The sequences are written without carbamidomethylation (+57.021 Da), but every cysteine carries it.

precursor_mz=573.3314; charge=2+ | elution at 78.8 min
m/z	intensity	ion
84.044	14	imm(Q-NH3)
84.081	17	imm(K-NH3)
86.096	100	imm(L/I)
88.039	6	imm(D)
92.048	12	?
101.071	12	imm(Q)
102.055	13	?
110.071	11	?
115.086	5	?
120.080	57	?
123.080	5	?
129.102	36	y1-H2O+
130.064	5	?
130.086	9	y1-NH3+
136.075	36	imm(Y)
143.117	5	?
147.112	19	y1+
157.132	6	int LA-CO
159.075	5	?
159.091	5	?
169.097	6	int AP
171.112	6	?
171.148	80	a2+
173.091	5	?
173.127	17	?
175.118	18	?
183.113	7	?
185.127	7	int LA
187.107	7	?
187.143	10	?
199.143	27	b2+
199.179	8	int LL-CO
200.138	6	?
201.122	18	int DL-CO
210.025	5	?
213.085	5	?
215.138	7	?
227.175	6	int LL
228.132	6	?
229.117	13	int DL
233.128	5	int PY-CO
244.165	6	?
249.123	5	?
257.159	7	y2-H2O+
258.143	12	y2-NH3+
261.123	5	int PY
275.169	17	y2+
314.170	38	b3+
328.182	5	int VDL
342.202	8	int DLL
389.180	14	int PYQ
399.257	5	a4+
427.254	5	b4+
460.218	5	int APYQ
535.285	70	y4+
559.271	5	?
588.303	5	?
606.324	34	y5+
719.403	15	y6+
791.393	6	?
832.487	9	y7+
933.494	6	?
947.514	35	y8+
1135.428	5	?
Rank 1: VVDLLAPYQK
Conf.: confident
Theoretical neutral mass: 1144.6492 Da | Error: -0.8 ppm | Share of listed intensity explained: 73% | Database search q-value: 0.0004 | Observed mass: 1144.648 Da

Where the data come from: Conditions of this sample: organism: bacterioplankton community (unclassified bacteria); material: seawater, 0.2-3 µm filter fraction (free-living bacteria); setting: coastal North Sea, 1 m depth, spring phytoplankton bloom; time: sampling day 7; time of day: 9 pm (late); fraction: gel slice 19. For digestion, trypsin was used. Spectra from Q Exactive, fragmentation method HCD.